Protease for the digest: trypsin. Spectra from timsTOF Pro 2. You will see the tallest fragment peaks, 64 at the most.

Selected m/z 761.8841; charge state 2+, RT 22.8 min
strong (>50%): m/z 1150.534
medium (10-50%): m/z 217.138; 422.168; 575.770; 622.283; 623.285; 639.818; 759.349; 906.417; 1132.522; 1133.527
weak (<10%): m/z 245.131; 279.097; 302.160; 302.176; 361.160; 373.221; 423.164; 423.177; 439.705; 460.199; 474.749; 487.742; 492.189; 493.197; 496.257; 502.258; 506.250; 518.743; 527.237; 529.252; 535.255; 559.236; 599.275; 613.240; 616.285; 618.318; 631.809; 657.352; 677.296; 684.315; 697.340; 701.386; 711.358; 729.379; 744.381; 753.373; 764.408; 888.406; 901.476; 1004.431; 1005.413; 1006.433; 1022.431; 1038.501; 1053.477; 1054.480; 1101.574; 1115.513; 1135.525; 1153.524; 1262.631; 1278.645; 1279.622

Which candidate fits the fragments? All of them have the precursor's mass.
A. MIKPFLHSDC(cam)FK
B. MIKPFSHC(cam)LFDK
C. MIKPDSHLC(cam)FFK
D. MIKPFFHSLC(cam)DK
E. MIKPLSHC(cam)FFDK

Choose D, MIKPFFHSLC(cam)DK.

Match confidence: near certain
What each peak is: a2 = 217.138; b2 = 245.131; b3 = 373.221; y3 = 422.168; y8^2 = 527.237; PFFH internal = 529.252; y4 = 535.255; y9^2 = 575.770; PFFHS internal = 616.285; y5 = 622.283; y10^2 = 639.818; precursor-NH3^2 = 753.373; y6 = 759.349; b6 = 764.408; y7-H2O = 888.406; b7 = 901.476; y7 = 906.417; y8 = 1053.477; b9 = 1101.574; y9-H2O = 1132.522; y9-NH3 = 1133.527; y9 = 1150.534; y10 = 1278.645